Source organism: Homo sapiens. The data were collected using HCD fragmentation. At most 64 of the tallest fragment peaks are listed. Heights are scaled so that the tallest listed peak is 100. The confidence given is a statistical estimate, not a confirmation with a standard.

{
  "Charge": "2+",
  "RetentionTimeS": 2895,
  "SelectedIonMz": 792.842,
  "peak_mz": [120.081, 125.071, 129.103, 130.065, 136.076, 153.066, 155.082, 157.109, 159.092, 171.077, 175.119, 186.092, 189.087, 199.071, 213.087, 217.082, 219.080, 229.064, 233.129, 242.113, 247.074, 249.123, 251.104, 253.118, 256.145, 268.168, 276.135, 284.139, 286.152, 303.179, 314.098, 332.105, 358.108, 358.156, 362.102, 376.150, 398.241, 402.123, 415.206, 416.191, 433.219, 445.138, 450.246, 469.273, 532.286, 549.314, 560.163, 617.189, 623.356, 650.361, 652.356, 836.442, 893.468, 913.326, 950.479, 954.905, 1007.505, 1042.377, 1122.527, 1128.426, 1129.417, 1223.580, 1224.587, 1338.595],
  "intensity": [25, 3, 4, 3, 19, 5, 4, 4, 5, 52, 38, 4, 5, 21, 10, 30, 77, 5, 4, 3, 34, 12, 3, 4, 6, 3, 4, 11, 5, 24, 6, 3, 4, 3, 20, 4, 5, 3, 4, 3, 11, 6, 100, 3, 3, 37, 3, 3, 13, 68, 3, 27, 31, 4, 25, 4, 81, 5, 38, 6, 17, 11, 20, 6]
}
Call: DMDTDGGGWTVFQR - 0.99
Modified residues: none | Elemental formula: C67H97N19O24S | Calculated mass: 1583.6675 Da | Cleavages seen: 12 of 13 | Measured neutral mass: 1583.669 Da | Residues the ladder does not order: D1-M2
Fragment assignments: 120.081 is F immonium, 157.109 is y1-H2O+, 159.092 is W immonium, 175.119 is y1+, 189.087 is int(DT-CO), 199.071 is int(DT-H2O), 217.082 is int(DT), 219.080 is a2+, 229.064 is b2-H2O+, 247.074 is b2+, 276.135 is int(FQ), 286.152 is y2-NH3+, 303.179 is y2+, 362.102 is b3+, 433.219 is y3-NH3+, 445.138 is b4-H2O+, 450.246 is y3+, 532.286 is y4-NH3+, 549.314 is y4+, 560.163 is b5-H2O+, 617.189 is b6-H2O+, 650.361 is y5+, 836.442 is y6+, 893.468 is y7+, 950.479 is y8+, 1007.505 is y9+, 1122.527 is y10+, 1223.580 is y11+, 1338.595 is y12+